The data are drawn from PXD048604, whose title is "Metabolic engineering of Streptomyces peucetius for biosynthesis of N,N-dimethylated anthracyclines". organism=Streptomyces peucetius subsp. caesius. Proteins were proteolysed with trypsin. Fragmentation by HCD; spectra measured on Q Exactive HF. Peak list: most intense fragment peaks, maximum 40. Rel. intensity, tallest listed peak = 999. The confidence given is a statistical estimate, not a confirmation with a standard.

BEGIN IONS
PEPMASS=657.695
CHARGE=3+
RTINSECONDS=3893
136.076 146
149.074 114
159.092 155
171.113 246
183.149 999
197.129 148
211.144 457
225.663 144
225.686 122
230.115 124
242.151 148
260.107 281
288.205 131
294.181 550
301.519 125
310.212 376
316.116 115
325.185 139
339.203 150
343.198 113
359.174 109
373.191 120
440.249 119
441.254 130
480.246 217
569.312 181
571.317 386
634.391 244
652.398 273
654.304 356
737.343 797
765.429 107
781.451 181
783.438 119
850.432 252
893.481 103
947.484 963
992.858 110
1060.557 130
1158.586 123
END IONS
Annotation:
171.11,b2
183.15,int PI-CO
211.14,int PI
230.12,int GAT
242.15,b3
260.11,int MQ
294.18,y2
310.21,int PIV
316.12,int EAD
325.19,b4-H2O
339.20,int QLP
343.20,b4
359.17,int VMQ
373.19,int MQL
440.25,b5
441.25,int PIVM
480.25,y4
569.31,int PIVMQ
634.39,b7-H2O
652.40,b7
737.34,y7
765.43,b8-H2O
783.44,b8
850.43,y8
893.48,b9-H2O
947.48,y9
1060.56,y10
What it could be:
1) LGATPIVMQLPIGAEADFK - almost certain, 99%
Precursor neutral mass: 1970.063 Da